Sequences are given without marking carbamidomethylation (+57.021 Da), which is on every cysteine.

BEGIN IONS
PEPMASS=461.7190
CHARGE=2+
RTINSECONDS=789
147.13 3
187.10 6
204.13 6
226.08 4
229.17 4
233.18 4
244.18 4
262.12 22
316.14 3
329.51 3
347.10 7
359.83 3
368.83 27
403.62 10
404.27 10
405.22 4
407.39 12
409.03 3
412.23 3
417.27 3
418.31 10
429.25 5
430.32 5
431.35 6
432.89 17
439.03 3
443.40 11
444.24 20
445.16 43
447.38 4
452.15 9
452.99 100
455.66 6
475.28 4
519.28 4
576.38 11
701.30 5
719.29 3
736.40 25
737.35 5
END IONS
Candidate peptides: {"GECTATVGK": 0.99}
Modifications: only the fixed ones | Chemical formula: C36H63N11O15S | Calculated mass: 921.4226 Da | Error: +0.9 ppm | Protein match: Kininogen-1 (KNG1, P01042) | Protein positions: 105-113 | Taxon: Homo sapiens | Measured neutral mass: 921.423 Da | Termini: one end was not made by the enzyme | Residues the ladder does not order: G1-E2, T6-V7
Annotated peaks: 147.13 [y1]; 204.13 [y2]; 347.10 [b3]; 368.83 [y7^2+]; 404.27 [y4]; 452.99 [p-18^2+]; 475.28 [y5]; 519.28 [b5]; 576.38 [y6]; 701.30 [b7-18]; 719.29 [b7]; 736.40 [y7]; 737.35 [y7 isotope]

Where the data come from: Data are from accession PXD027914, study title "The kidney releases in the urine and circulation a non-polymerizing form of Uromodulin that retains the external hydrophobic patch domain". This one is from Homo sapiens. Sample conditions: method: Orbitrap Fusion Lumos, trypsin digest, CID. Proteins were cut into peptides with trypsin. Tandem mass spectra were obtained by CID. Fragment m/z values are accurate only to about 0.5.